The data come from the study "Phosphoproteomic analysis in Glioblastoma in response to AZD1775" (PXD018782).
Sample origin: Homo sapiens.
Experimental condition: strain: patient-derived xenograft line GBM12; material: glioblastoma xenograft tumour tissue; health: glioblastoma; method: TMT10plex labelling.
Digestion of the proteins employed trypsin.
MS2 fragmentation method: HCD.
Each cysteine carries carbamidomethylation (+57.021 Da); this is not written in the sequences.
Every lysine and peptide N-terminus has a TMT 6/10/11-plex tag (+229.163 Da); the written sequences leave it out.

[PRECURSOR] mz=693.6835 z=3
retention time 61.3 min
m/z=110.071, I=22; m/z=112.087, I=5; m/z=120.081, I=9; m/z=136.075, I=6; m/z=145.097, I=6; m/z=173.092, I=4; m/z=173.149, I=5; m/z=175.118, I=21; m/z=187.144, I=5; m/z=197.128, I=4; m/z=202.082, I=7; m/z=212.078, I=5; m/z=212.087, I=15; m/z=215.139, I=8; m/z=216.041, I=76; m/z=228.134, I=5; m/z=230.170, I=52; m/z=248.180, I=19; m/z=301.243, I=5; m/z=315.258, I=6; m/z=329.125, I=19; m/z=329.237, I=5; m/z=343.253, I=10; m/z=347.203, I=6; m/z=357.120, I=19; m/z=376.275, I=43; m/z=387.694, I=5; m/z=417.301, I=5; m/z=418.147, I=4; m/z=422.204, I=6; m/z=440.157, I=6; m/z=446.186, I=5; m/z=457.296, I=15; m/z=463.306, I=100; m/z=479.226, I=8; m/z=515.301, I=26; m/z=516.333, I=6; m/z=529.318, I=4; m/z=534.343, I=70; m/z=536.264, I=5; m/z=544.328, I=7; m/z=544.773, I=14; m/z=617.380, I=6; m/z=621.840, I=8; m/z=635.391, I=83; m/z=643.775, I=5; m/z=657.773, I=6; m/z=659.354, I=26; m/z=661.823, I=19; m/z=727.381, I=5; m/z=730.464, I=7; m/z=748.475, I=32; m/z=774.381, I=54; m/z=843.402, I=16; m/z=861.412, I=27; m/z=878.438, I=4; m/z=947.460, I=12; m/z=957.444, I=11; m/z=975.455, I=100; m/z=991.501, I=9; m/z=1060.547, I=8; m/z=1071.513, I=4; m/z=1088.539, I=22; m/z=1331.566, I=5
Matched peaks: {"y1": 376.275, "y2": 463.306, "y3": 534.343, "y4": 635.391, "y5": 748.475, "y6": 991.501, "b1": 343.253, "b2": 457.296, "b3": 544.328, "b4": 659.354, "b5": 774.381, "b6": 861.412, "b7": 975.455, "b8": 1088.539, "b9": 1331.566, "y4-H2O": 617.380, "y5-H2O": 730.464, "b6-H2O": 843.402, "b7-H2O": 957.444, "b8-NH3": 1071.513, "a1": 315.258, "a3": 516.333, "a7": 947.460, "a8": 1060.547, "int TA-CO": 145.097, "int TA": 173.092, "int LT-CO": 187.144, "int LT-H2O": 197.128, "int NS": 202.082, "int LT": 215.139, "int NL": 228.134, "int LY(ph)-CO": 329.125, "int LY(ph)": 357.120, "Imm-Y": 136.075, "Imm-Y(ph)": 216.041, "cleaved tag": 230.170}
Likeliest peptide: INSDDSNLY(ph)LTASK [99%]
Theoretical neutral mass: 2078.0339 Da; Precursor error: -2.5 ppm; Cleavages seen: 13 of 13; Protein: Ras-related protein Rab-34 (RAB34, Q9BZG1); Protein positions: 239-252; Stretches of unproven order: none